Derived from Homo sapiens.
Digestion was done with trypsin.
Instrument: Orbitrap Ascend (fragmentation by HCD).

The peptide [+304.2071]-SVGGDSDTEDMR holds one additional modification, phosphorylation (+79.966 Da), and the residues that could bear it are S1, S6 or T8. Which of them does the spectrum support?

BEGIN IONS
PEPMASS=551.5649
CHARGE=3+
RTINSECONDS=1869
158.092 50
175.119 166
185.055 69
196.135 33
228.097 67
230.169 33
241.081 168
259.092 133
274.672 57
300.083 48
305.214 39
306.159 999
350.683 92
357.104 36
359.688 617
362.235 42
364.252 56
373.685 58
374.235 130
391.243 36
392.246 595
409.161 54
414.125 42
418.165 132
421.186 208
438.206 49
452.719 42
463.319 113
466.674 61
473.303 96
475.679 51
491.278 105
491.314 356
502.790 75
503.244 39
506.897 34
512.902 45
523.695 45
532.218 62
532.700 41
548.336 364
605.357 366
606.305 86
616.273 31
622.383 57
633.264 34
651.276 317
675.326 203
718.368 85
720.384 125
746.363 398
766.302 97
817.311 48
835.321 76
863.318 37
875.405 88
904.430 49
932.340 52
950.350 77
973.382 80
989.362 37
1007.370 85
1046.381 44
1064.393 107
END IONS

S6 bears the modification, and the peptide is [+304.2071]-SVGGDS[+79.9663]DTEDMR. It is S6, and not T8, that fits y5 at 651.276 and y6 at 766.302. Judged by b1 at 392.246, b3 at 548.336 and b4 at 605.357, the fit is to S6 and not to S1.

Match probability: 0.99
Peak identities:
158.092  y1-NH3
175.119  y1
305.214  tag ion
306.159  y2
364.252  a1
392.246  b1
418.165  y7-H3PO4(2+)
421.186  y3
463.319  a2
473.303  b2-H2O
475.679  y8-H3PO4(2+)
491.314  b2
532.218  y4-H2O
532.700  y10-H3PO4(2+)
548.336  b3
605.357  b4
633.264  y5-H2O
651.276  y5
720.384  b5
766.302  y6
835.321  y7-H3PO4
904.430  b7-H3PO4
950.350  y8-H3PO4
1007.370  y9-H3PO4
1064.393  y10-H3PO4